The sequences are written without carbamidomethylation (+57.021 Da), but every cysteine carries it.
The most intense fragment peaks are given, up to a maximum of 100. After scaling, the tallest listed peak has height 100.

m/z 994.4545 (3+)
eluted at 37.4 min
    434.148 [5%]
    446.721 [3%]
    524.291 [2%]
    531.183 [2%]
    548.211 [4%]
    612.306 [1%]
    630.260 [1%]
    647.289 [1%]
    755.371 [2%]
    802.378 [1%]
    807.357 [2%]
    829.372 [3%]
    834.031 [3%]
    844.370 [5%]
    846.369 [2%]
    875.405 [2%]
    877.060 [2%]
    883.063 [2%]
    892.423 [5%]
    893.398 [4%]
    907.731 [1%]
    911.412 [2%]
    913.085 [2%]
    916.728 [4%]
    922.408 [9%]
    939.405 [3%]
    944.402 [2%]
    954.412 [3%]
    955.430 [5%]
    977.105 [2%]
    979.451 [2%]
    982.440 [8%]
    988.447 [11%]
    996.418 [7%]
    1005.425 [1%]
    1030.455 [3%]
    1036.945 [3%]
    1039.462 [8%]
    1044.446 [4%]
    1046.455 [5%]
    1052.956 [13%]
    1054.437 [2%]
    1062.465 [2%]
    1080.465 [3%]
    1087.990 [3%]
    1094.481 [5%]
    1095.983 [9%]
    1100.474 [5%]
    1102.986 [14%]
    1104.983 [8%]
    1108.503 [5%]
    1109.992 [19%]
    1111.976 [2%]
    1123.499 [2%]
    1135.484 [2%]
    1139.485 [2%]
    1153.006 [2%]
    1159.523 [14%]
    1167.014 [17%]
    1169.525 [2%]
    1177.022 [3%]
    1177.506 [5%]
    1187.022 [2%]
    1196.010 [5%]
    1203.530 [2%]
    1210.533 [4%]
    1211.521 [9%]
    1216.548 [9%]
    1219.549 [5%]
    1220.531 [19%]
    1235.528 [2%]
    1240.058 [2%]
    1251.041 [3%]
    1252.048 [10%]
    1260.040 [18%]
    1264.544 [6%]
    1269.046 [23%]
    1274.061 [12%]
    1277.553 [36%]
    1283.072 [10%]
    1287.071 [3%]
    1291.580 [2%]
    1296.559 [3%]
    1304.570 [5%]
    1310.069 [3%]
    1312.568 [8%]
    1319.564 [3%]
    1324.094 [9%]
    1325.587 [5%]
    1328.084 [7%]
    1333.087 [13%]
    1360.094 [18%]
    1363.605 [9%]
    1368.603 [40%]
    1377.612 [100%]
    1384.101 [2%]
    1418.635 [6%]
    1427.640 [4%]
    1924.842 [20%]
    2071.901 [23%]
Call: QLAGGGGSSGGGGGGGGSRGGSSGGGSSGGGSRGSGGGGK isolated at M+1
Match confidence: less likely, 35%
Other possibilities: none found
Assignments: 802.378 -> y10-NH3; 829.372 -> b11; 982.440 -> b14-H2O; 988.447 -> precursor-NH3 3+; 1039.462 -> b15-H2O; 1044.446 -> b29-NH3 2+; 1052.956 -> b29 2+; 1095.983 -> y30-H2O 2+; 1104.983 -> y30 2+; 1109.992 -> b31 2+; 1177.022 -> y32 2+; 1203.530 -> y16-H2O; 1211.521 -> y33-H2O 2+; 1220.531 -> y33 2+; 1240.058 -> y34-H2O 2+; 1251.041 -> b34-H2O 2+; 1260.040 -> b34 2+; 1269.046 -> y35-NH3 2+; 1277.553 -> y35 2+; 1325.587 -> y37-H2O 2+

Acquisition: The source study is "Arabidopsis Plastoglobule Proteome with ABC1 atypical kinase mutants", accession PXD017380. Sample organism: Arabidopsis thaliana. Digestion of the proteins employed trypsin. MS instrument: Q Exactive.